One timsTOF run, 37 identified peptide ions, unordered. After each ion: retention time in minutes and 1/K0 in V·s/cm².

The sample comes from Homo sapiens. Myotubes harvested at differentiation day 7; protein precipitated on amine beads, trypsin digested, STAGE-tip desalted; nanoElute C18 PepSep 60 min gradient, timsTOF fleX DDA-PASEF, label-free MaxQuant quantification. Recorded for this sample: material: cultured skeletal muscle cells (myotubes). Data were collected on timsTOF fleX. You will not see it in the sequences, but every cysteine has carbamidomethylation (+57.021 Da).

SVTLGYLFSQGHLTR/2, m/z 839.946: 35.2 min, 1/K0 1.044
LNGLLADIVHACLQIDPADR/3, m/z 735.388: 48.0 min, 1/K0 0.897
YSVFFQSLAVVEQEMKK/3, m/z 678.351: 49.9 min, 1/K0 0.864
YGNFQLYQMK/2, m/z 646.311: 27.5 min, 1/K0 0.867
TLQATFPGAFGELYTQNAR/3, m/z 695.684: 42.3 min, 1/K0 0.906
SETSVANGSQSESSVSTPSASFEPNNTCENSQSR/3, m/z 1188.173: 21.3 min, 1/K0 0.975
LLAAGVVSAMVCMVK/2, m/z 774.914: 52.1 min, 1/K0 0.945
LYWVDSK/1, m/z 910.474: 22.4 min, 1/K0 1.273
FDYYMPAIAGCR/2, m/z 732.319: 34.4 min, 1/K0 0.902
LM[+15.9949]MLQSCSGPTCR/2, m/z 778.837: 18.6 min, 1/K0 0.925
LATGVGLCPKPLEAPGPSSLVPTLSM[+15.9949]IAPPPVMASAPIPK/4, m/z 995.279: 55.8 min, 1/K0 0.946
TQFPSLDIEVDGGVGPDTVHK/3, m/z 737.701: 36.8 min, 1/K0 0.897
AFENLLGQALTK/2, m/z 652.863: 37.7 min, 1/K0 0.878
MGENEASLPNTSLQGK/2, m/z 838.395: 28.9 min, 1/K0 0.947
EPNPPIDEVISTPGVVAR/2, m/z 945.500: 36.3 min, 1/K0 1.006
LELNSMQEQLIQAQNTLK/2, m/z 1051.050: 40.8 min, 1/K0 1.105
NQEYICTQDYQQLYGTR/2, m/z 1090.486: 27.7 min, 1/K0 1.073
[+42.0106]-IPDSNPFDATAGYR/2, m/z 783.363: 29.2 min, 1/K0 0.950
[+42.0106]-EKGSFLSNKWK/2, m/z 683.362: 45.4 min, 1/K0 0.881
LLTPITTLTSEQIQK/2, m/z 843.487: 36.5 min, 1/K0 0.983
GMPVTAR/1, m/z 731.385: 9.6 min, 1/K0 1.128
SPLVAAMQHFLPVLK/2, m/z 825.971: 50.6 min, 1/K0 1.036
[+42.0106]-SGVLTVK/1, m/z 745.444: 13.6 min, 1/K0 1.137
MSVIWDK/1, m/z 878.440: 23.5 min, 1/K0 1.248
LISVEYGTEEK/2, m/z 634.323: 20.3 min, 1/K0 0.859
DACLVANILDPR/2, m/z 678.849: 40.9 min, 1/K0 0.917
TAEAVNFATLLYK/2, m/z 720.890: 41.1 min, 1/K0 0.921
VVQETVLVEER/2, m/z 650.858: 20.2 min, 1/K0 0.872
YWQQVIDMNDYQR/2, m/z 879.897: 32.4 min, 1/K0 0.989
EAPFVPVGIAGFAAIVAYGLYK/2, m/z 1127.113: 65.3 min, 1/K0 1.188
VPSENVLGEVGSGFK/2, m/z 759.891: 32.2 min, 1/K0 0.946
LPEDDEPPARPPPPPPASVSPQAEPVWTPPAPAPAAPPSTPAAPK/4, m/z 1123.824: 36.9 min, 1/K0 0.971
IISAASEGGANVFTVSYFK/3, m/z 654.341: 40.0 min, 1/K0 0.866
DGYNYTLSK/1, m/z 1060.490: 16.3 min, 1/K0 1.268
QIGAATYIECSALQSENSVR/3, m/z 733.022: 31.8 min, 1/K0 0.919
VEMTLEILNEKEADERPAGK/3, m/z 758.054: 27.1 min, 1/K0 0.900
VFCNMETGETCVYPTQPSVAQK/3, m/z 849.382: 27.5 min, 1/K0 0.915